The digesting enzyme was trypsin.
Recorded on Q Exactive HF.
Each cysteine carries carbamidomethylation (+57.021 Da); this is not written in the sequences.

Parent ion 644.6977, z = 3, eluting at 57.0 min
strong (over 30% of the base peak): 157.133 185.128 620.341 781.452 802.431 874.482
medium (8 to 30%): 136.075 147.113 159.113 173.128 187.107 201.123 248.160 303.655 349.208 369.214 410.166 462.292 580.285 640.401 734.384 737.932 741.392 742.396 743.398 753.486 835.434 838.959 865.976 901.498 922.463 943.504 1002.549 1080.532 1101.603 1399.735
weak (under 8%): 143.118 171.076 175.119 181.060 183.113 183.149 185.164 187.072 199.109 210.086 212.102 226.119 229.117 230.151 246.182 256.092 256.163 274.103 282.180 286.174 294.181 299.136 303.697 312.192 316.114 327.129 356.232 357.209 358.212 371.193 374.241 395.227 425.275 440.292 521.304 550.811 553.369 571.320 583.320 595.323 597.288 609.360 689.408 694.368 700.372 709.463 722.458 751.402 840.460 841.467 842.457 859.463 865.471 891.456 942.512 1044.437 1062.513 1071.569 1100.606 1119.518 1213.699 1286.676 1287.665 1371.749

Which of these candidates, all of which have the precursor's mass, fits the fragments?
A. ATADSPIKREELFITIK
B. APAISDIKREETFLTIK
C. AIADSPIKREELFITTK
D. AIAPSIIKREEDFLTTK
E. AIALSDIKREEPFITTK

Option C, AIADSPIKREELFITTK. In terms of matched b and y ions, the counts are 1 for A, 3 for B, 13 for C, 9 for D and 10 for E.

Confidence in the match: 99%
Interpreted peaks: 147.113 is y(1) +K, 248.160 is y(2) +T, 349.208 is y(3) +T, 462.292 is y(4) +I, 609.360 is y(5) +F, 689.408 is y(11)++, 737.932 is y(12)++ +P, 781.452 is y(13)++ +S, 838.959 is y(14)++ +D, 874.482 is y(15)++ +A, 583.320 is y(15)+++, 185.128 is b(2) +AI, 256.163 is b(3) +A, 371.193 is b(4) +D, 230.151 is y(2)-H2O, 865.471 is y(15)-H2O++, 865.976 is y(15)-NH3++, 157.133 is a(2), 256.092 is internal ADS-H2O, 274.103 is internal ADS, 374.241 is internal LFI
Probable co-eluting peptide: TVKPTILVGTSTNPGAFTK (3+), giving 201.123 is b(2), 395.227 is y(3), 620.341 is y(6), 640.401 is b(6), 734.384 is y(7), 753.486 is b(7), 835.434 is y(8), 922.463 is y(9), 1080.532 is y(11)